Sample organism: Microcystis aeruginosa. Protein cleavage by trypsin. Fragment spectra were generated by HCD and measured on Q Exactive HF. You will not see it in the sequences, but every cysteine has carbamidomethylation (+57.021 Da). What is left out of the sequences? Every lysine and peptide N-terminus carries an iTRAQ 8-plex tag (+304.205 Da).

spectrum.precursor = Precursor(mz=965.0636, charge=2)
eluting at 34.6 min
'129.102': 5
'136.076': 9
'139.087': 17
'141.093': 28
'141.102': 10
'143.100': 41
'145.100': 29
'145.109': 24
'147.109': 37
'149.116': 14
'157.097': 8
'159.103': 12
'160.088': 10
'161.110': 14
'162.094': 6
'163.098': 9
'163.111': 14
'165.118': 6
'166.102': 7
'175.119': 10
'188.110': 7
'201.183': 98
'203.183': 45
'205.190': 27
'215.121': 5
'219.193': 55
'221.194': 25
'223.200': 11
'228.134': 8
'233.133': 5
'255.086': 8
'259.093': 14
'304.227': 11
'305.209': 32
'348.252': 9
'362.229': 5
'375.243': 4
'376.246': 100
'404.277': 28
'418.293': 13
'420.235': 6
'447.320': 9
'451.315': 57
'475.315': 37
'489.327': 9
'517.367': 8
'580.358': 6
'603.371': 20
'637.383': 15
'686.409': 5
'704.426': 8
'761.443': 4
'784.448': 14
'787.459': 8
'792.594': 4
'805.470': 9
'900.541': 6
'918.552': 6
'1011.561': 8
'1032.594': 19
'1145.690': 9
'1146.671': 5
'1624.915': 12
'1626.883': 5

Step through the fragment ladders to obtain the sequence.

Precursor record: m/z 965.0636 | charge 2+ | neutral mass 1928.113 Da.

The y ladder begins at 19.018 (water plus a proton) and is read from the C-terminus:
y1 451.315: +432.297 = K(+304.21)
y2 580.358: +129.043 = E
y3 637.383: +57.025 = G
y4 784.448: +147.065 = F
y6 1011.561: +227.113 = a gap (could be L/I + N, or Q + V, in either order)
Last y ion to MH+: 917.56 = a gap (residues unknown)

b ladder, read from the N-terminal end, beginning with a proton (1.007):
b1 376.246: +375.239 = A with the terminal +304.21
b2 475.315: +99.069 = V
b3 603.371: +128.056 = Q
b4 704.426: +101.055 = T
b5 805.470: +101.044 = T
b6 918.552: +113.082 = L/I
b7 1032.594: +114.042 = N
b8 1145.690: +113.096 = L/I

The match is the peptide AVQTTINIFGEK. Its calculated mass is 1928.119 Da. Note that the steps do not separate L from I.

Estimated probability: 99%
Annotation:
305.209 cleaved tag
348.252 a_1
376.246 b_1
447.320 a_2
451.315 y_1
475.315 b_2
580.358 y_2
603.371 b_3
637.383 y_3
686.409 b_4-H2O
704.426 b_4
784.448 y_4
787.459 b_5-H2O
805.470 b_5
900.541 b_6-H2O
918.552 b_6
1011.561 y_6
1032.594 b_7
1145.690 b_8